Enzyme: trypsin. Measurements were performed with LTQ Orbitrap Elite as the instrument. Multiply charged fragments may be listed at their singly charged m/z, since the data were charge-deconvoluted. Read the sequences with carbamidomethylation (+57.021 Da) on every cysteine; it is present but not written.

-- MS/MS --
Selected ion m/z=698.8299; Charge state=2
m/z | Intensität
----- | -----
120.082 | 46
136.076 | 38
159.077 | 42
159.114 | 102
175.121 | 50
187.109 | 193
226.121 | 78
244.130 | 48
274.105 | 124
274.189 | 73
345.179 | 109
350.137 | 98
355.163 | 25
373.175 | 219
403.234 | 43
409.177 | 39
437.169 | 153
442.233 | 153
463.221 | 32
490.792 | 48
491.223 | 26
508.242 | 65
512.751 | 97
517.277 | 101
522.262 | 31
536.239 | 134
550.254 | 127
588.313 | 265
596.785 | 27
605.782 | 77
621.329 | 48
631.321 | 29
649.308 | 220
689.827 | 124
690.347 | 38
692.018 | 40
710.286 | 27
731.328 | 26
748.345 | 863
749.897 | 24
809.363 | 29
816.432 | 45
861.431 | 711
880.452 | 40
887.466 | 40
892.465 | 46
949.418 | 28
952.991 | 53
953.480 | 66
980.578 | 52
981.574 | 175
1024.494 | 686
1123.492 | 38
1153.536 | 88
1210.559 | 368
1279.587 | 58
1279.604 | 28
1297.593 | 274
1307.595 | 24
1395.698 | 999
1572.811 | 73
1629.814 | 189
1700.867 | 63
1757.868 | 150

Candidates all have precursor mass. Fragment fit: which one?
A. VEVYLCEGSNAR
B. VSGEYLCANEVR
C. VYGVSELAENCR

B, that is, VSGEYLCANEVR.

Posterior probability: 99%
Fragment matches:
136.076,imm Y
159.114,a2
175.121,y1
187.109,b2
226.121,b3-H2O
244.130,b3
274.105,int. SGE
274.189,y2
345.179,a4
350.137,int. GEY
355.163,b4-H2O
373.175,b4
403.234,y3
437.169,int. SGEY
463.221,int. GEYL
508.242,a5
512.751,y8(2+)
517.277,y4
536.239,b5
588.313,y5
605.782,y10(2+)
689.827,precursor-H2O(2+)
748.345,y6
861.431,y7
1024.494,y8
1153.536,y9
1210.559,y10
1279.587,y11-H2O
1297.593,y11